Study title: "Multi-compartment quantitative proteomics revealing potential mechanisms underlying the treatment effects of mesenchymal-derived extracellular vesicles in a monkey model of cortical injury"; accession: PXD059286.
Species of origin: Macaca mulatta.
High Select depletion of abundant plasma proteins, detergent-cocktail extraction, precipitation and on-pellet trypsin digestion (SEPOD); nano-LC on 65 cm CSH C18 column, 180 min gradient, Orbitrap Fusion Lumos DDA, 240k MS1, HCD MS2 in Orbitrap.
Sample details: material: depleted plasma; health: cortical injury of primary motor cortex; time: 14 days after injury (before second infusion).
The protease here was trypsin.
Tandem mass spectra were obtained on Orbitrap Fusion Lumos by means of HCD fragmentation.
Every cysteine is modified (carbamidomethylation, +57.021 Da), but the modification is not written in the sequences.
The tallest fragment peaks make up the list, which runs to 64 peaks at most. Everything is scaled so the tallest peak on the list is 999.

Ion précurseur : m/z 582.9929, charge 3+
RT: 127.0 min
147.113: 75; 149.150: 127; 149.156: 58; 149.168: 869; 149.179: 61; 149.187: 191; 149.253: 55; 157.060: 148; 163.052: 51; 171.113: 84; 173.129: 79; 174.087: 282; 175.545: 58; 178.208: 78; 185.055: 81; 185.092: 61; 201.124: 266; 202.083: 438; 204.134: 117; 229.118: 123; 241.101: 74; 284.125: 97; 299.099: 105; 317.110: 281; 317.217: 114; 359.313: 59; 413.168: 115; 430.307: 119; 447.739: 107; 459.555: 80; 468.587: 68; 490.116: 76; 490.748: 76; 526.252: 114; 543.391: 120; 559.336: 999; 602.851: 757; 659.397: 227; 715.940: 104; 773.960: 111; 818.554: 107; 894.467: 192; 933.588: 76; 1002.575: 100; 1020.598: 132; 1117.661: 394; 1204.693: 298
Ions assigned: 147.113 [y1], 171.113 [int LG], 173.129 [int LS-CO], 174.087 [a2], 185.055 [b2-NH3], 185.092 [int SP], 201.124 [int LS], 202.083 [b2], 204.134 [y2], 229.118 [int DL], 299.099 [b3-H2O], 317.110 [b3], 317.217 [y3], 413.168 [b4-NH3], 430.307 [y4], 526.252 [b5-NH3], 543.391 [y5], 559.336 [y10(2+)], 602.851 [y11(2+)], 659.397 [y12(2+)], 715.940 [y13(2+)], 818.554 [y7], 933.588 [y8], 1020.598 [y9], 1117.661 [y10], 1204.693 [y11]
Potential peptides:
1. NSDLLSPSDFKIILGK - 0.99
PTMs: none
Calculated mass: 1745.9564 Da
Mass error: +0.3 ppm
Explained intensity: 67%
Cleavages seen: 13 of 15
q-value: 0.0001
Protein's organism: Macaca mulatta